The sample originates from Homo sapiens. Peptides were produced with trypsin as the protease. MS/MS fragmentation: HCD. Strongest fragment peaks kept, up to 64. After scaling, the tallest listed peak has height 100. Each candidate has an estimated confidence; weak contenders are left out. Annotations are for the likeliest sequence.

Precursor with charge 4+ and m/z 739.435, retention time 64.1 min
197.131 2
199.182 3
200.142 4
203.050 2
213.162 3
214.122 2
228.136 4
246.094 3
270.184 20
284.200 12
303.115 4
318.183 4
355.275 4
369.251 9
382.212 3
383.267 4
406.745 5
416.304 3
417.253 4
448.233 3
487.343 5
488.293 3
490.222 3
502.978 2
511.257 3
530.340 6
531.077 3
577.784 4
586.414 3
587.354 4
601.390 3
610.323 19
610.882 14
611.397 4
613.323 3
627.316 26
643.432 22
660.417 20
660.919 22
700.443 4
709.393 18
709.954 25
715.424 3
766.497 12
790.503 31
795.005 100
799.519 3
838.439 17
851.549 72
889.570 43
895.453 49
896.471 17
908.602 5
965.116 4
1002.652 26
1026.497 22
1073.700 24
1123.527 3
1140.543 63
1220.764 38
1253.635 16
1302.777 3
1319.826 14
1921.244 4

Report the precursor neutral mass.
That works out to 2953.711 Da: (m/z − 1.00728) × 4.

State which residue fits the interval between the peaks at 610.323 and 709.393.
Difference 99.070, in line with valine (V) (residue mass 99.068).

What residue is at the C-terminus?
Lysine, K.

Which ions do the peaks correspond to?
416.304 y3 +LRK | 487.343 y4 +A | 586.414 y5 +V | 643.432 y6 +G | 790.503 y7 +F | 889.570 y8 +V | 1002.652 y9 +I | 1073.700 y10 +A | 1220.764 y11 +F | 610.882 y11++ | 1319.826 y12 +V | 660.417 y12++ | 709.954 y13++ +V | 766.497 y14++ +L | 795.005 y15++ +G | 530.340 y15+++ | 851.549 y16++ +L | 965.116 y18++ +NI | 197.131 b2 +VP | 610.323 b6 | 709.393 b7 +V | 838.439 b8 +E | 895.453 b9 +G | 1026.497 b10 +M | 1140.543 b11 +N | 1253.635 b12 +I | 200.142 y3-NH3++ | 1123.527 b11-NH3 | 213.162 int(LV) | 228.136 int(NI) | 246.094 int(MN) | 270.184 int(GLV) | 284.200 int(ILG) | 303.115 int(GMN) | 318.183 int(VFA) | 369.251 int(GLVV) | 382.212 int(PVGQ) | 383.267 int(LGLV) | 417.253 int(VVFA) | 511.257 int(PVGQE) | 660.919 y12++ iso1

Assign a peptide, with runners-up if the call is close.
VPVGQEVEGMNILGLVVFAIVFGVALRK
Chance of being right: 95%